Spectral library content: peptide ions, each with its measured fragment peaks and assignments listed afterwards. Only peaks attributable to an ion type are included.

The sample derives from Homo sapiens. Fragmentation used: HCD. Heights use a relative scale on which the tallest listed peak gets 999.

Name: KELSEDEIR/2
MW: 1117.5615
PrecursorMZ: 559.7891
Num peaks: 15
175.119 303 y_1
240.136 245 b_2-H2O
241.118 61 b_2-NH3
258.145 106 b_2
288.203 399 y_2
371.228 54 b_3
417.247 160 y_3
532.271 123 y_4
550.780 130 prec-H2O++
551.270 224 prec-NH3++
661.316 99 y_5
748.349 520 y_6
861.432 999 y_7
972.461 139 y_8-H2O
990.475 824 y_8
Reliability: 99%

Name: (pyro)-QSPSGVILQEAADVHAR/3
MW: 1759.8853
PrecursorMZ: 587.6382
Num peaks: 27
101.072 272 imm(Q)
102.055 202 imm(E)
110.072 400 imm(H)
129.103 211 internal-GV-CO
157.097 172 internal-GV
175.119 304 y_1
242.150 257 internal-LQ
341.182 240 internal-PSGV
365.147 258 b_4-H2O
383.215 226 y_3
422.167 421 b_5-H2O
440.179 202 b_5
454.267 303 internal-PSGVI
482.284 353 y_4
489.743 325 y_9-H2O++
490.235 373 y_9-NH3++
498.747 165 y_9++
511.254 179 a_6
539.248 182 b_6
555.289 186 y_10++
597.312 368 y_5
668.349 531 y_6
739.386 774 y_7
868.428 999 y_8
979.457 234 y_9-NH3
996.487 510 y_9
1109.570 262 y_10
Reliability: 99%

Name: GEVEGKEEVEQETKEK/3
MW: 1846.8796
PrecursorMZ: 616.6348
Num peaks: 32
102.056 538 imm(E)
129.103 931 y_1-H2O
130.087 167 y_1-NH3
147.113 244 y_1
159.077 756 a_2
186.124 262 internal-GK
187.072 999 b_2
201.124 256 internal-EV-CO
229.119 216 internal-EV
230.151 111 internal-TK
258.145 183 a_3
276.155 151 y_2
286.140 157 b_3
404.249 117 y_3
437.222 102 y_7-H2O++
444.211 93 internal-EGKE
446.225 223 y_7++
505.300 207 y_4
634.342 180 y_5
688.847 89 y_11++
708.347 93 y_12-H2O++
708.840 104 y_12-NH3++
717.361 246 y_12++
745.376 148 y_6-NH3
762.398 165 y_6
772.877 188 y_13-H2O++
781.884 237 y_13++
831.414 189 y_14++
858.383 179 b_8
891.441 265 y_7
990.509 105 y_8
1248.600 131 y_10
Reliability: 99%

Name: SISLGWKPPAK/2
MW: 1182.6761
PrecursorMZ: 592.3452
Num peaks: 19
129.102 353 y_1-H2O
130.086 86 y_1-NH3
147.112 157 y_1
159.091 100 imm(W)
173.128 979 a_2
201.123 256 b_2
258.144 40 internal-SLG
270.144 148 b_3-H2O
288.154 124 b_3
315.202 123 y_3
392.227 50 y_7++
394.243 129 y_4-H2O
412.254 999 y_4
448.770 52 y_8++
492.285 57 y_9++
540.349 142 y_5
783.448 301 y_7
896.529 48 y_8
983.563 180 y_9
Reliability: 99%